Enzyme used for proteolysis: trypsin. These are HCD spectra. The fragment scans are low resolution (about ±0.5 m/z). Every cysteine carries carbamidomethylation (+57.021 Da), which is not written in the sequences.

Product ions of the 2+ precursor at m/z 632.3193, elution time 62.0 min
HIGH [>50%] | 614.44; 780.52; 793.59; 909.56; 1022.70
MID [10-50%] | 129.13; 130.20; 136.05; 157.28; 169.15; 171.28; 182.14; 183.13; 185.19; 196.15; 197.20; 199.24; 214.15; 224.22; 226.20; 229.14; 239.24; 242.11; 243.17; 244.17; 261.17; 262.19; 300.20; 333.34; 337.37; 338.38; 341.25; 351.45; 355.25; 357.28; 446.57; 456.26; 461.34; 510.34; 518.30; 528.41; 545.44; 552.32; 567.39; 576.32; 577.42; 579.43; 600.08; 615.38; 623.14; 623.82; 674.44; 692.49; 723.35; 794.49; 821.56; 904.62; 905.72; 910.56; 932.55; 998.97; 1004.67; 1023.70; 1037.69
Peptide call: QLLEGFDQSAR
ID confidence: firm, 99%
PTMs: none
Elemental formula: C54H86N16O19
Calculated mass: 1262.6255 Da
Intensity explained: 38%
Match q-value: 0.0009
Protein: Uncharacterized protein (DR_0762, Q9RWA7)
Position in protein: 75-85
Organism: Deinococcus radiodurans
Precursor neutral mass: 1262.624 Da
Order not shown by the fragments: Q1-L2, S9-R11
Peak annotations:
m/z 157.28: y1-H2O
m/z 214.15: a2
m/z 224.22: b2-H2O
m/z 229.14: y2-NH3
m/z 242.11: b2
m/z 333.34: y3
m/z 337.37: b3-H2O
m/z 355.25: b3
m/z 461.34: y4
m/z 576.32: y5
m/z 577.42: y5 isotope
m/z 723.35: y6
m/z 780.52: y7
m/z 909.56: y8
m/z 910.56: y8 isotope
m/z 1022.70: y9
m/z 1023.70: y9 isotope